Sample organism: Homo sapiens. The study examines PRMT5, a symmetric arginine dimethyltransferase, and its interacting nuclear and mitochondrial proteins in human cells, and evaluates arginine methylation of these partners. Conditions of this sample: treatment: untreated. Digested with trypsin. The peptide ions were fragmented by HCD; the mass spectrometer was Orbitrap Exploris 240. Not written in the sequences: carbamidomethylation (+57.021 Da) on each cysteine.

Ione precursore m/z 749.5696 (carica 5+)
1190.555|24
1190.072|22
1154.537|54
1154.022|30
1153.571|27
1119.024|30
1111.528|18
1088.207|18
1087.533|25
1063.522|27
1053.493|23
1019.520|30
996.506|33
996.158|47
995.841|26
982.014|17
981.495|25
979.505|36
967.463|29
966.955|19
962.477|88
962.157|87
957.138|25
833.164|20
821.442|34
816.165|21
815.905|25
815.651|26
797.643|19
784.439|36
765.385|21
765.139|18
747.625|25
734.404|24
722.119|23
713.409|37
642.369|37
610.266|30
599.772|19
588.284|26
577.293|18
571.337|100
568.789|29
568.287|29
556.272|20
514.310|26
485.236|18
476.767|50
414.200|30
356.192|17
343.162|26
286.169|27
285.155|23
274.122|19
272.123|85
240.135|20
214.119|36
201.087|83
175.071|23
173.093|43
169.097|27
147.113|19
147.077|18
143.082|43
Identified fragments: 514.310 y5 | 571.337 y6 +G | 286.169 y6^2 | 642.369 y7 +A | 713.409 y8 +A | 784.439 y9 +A | 476.767 y11^2 +PA | 981.495 y20^2 | 962.157 y29^3 | 995.841 y30^3 +T | 1019.520 y31^3 +A | 201.087 b2 +AE | 272.123 b3 +A | 343.162 b4 +A | 414.200 b5 +A | 485.236 b6 +A | 556.272 b7 +A | 173.093 a2 | 214.119 int AAA | 240.135 int PAA | 274.122 int AAM | 285.155 int AAAA
Peptide: AEAAAAAMATPARPGEAEDAAERPLQDEPAAAAGPGKGR selected as M+1 [85%]
Modifications: none
Elemental formula: C155H252N50O56S
Calculated mass: 3741.8129 Da
Share of listed intensity explained: 43%
Bond coverage: 16 of 38
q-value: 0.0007
Precursor neutral mass: 3742.812 Da (M+1 peak)